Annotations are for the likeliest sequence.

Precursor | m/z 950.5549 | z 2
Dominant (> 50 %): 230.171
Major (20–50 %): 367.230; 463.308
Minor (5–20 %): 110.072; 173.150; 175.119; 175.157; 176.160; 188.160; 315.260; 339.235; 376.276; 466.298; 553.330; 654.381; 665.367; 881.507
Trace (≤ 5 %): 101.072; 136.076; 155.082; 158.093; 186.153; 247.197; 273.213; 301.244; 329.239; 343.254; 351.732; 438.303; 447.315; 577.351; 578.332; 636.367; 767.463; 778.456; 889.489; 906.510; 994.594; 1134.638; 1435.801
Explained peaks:
- y1 +K[TMT6plex], 376.28
- y2 +S, 463.31
- y3 +D, 578.33
- y4 +S, 665.37
- y5 +L, 778.46
- y6 +Q, 906.51
- b1 +[TMT6plex]-H, 367.23
- b2 +V, 466.30
- b3 +S, 553.33
- b4 +T, 654.38
- b5 +L, 767.46
- b6 +N, 881.51
- b7 +I, 994.59
- y6-17, 889.49
- b4-18, 636.37
- a1, 339.24
- a2, 438.30
- imm. Q, 101.07
- imm. H, 110.07
- cleaved tag, 230.17
Rank 1: [TMT6plex]-HVSTLNIQLSDSK[TMT6plex], probability 0.99
Formula: C77[13C]8H144N20[15N]2O26
Error: +6.4 ppm
Backbone bonds with an ion: 12 of 12
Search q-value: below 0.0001
Protein: Myosin-11 (Myh11, O08638)
Residues: 1365-1377
Order not fixed by the main ion series: none

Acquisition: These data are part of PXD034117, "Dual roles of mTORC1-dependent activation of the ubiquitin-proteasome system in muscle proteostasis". Origin (species): Mus musculus. Experimental condition: material: skeletal muscle. The enzyme used for digestion was trypsin. The mass spectrometer was Q Exactive HF.